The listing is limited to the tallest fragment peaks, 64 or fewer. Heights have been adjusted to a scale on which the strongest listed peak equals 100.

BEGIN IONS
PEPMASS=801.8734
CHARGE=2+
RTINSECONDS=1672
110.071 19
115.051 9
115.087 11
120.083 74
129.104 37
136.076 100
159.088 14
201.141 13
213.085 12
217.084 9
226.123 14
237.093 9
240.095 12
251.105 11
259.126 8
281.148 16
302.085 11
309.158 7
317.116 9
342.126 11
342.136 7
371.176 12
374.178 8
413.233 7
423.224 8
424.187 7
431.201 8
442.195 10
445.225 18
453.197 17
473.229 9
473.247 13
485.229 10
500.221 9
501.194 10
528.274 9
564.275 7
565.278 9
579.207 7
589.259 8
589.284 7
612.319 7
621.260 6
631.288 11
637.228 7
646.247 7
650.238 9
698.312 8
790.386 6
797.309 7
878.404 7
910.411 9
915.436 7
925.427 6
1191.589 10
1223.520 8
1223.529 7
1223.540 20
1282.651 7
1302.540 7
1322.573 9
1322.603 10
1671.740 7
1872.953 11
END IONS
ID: IPSM[Oxidation]VSFTDNDVYV
P(correct): 90%
Also possible: none close
Mods: oxidation on M4; Formula: C71H107N15O25S; Calculated monoisotopic mass: 1601.7283 Da; Precursor mass error: +2.4 ppm; Matched intensity: 31%; Observed mass: 1601.732 Da
Fragment ions: imm(F) (120.083) | imm(Y) (136.076) | y2 (281.148) | internal PSM[Oxidation]V (431.201) | b4 (445.225) | b6 (631.288) | b11 (1223.529) | b12 (1322.603)

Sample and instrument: Material from Homo sapiens was analysed. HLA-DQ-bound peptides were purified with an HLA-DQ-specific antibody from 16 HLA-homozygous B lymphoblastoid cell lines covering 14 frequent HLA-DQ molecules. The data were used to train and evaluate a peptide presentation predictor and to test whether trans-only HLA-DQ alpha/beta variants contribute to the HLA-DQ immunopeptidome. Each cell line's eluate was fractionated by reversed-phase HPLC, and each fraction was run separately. Recorded for this sample: run type: fraction series; strain: IHW09004; material: HLA-homozygous B lymphoblastoid cells; medium: RPMI with 15% fetal bovine serum and sodium pyruvate; extract: HLA-DQ-bound peptides (SPVL3 antibody affinity eluate); fraction: RP-HPLC fraction 25. Digestion protocol: none (no protease). Data were collected on TripleTOF 5600.